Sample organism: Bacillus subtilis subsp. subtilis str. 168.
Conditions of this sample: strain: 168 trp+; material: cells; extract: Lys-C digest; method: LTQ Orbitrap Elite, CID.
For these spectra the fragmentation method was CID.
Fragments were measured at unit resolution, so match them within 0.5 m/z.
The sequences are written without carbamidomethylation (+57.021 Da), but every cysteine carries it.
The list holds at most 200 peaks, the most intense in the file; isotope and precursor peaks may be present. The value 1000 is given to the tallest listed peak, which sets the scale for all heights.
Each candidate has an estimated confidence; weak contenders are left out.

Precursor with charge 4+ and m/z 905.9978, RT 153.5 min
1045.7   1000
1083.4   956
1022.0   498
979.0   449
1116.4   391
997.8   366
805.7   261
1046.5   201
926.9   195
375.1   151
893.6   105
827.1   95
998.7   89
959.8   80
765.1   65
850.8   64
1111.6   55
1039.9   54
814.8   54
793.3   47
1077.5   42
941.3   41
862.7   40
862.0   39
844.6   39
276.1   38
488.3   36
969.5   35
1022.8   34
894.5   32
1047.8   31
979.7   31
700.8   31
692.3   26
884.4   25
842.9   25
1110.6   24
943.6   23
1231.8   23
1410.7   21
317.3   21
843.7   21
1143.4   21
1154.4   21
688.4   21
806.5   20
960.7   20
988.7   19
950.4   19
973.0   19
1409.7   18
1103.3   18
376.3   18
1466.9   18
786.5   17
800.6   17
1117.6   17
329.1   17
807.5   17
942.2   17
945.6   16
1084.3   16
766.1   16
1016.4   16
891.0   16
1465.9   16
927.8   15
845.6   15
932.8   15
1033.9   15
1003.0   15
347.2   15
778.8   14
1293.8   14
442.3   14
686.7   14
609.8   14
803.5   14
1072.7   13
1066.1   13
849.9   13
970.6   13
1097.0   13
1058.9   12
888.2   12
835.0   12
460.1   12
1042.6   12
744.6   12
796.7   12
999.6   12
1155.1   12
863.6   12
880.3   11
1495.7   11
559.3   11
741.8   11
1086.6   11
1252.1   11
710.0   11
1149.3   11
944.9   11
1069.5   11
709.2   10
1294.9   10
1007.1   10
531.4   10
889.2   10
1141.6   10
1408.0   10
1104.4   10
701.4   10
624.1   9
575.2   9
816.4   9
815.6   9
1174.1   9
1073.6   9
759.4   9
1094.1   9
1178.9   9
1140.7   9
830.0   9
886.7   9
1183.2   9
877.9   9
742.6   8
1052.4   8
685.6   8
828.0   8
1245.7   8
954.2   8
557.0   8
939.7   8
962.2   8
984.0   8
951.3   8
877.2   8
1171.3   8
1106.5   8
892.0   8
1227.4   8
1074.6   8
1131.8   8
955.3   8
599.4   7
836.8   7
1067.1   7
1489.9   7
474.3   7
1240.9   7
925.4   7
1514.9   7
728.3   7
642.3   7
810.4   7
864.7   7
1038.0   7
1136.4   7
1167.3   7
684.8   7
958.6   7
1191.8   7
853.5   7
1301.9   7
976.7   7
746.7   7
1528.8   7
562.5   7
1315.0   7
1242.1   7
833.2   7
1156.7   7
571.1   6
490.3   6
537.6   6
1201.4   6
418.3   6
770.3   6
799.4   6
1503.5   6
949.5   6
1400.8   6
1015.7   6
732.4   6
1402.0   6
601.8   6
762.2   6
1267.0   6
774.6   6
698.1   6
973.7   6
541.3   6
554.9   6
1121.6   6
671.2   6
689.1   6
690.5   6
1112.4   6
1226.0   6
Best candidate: CDVIAEGVVEATRQVGLTLPLVVRLEGTNVDLGK
Estimated probability: 99%
Also possible: none in contention
Elemental formula: C157H270N44O51S | Share of listed intensity explained: 70% | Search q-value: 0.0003 | From protein: Succinate--CoA ligase [ADP-forming] subunit beta (sucC, P80886) | Taxon: Bacillus subtilis | Measured neutral mass: 3619.962 Da
Identified fragments: 276.1 (b2), 317.3 (y3), 375.1 (b3), 488.3 (b4), 688.4 (b6), 765.1 (b14^2), 793.3 (y22^3), 805.7 (y15^2 or b15-H2O^2), 814.8 (b15^2), 827.1 (y23^3), 842.9 (b16^2), 844.6 (b8), 845.6 (b8+i), 850.8 (y24^3), 862.0 (y16^2), 893.6 (y25^3), 926.9 (y26^3), 941.3 (b18-H2O^2), 943.6 (b9), 969.5 (y18^2), 979.0 (y28^3), 997.8 (y19^2), 1022.0 (y29^3), 1045.7 (y10), 1046.5 (y10+i), 1083.4 (y31^3), 1116.4 (y32^3)